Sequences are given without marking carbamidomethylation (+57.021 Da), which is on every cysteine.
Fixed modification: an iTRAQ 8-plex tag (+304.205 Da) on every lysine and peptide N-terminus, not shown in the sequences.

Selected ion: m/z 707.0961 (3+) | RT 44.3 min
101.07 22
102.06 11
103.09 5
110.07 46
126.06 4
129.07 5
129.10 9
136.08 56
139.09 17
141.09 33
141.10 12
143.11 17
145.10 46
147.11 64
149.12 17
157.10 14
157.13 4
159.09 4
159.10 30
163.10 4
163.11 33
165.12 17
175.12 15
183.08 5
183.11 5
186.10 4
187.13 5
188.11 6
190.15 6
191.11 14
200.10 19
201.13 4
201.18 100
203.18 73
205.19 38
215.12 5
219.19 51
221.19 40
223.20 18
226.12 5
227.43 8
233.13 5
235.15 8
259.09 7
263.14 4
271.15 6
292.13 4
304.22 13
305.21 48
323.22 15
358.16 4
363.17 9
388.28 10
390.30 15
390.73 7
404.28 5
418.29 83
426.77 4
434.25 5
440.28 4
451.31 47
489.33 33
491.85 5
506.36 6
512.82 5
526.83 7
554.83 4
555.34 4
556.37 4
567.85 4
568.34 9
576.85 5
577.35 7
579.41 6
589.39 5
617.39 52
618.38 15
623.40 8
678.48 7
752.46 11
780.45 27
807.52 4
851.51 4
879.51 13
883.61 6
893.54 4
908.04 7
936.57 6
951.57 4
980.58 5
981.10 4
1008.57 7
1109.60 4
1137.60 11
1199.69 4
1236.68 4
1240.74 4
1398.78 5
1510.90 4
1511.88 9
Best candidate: IAQYVEEVKK (0.99)
Mods: only the fixed ones | Chemical formula: C76[13C]21H163N22[15N]3O26 | Monoisotopic mass: 2118.2817 Da | Error: -7.2 ppm | Matched intensity: 31% | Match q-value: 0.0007 | Protein match: Syntaxin 2 (STX2, A0A8C2RLG4) | Residues: 46-55 | Organism: Capra hircus
Peak assignments:
ion	m/z
y1	451.31
y2	883.61
y3++	491.85
y4++	556.37
y9++	851.51
b1	418.29
b2	489.33
b3	617.39
b4	780.45
b5	879.51
b6	1008.57
b7	1137.60
b8	1236.68
a1	390.30
a3	589.39
a4	752.46
internal VEE	358.16
imm(Q)	101.07
imm(E)	102.06
imm(Y)	136.08
tag ion	305.21

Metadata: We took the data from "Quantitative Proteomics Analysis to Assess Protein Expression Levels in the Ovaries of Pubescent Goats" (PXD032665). This sample is of Capra hircus origin. Recorded for this sample: strain: Anhui white goat; material: ovary; itraq mix: prepubertal and pubertal ovaries. Enzyme used for proteolysis: trypsin. Measured on Q Exactive HF.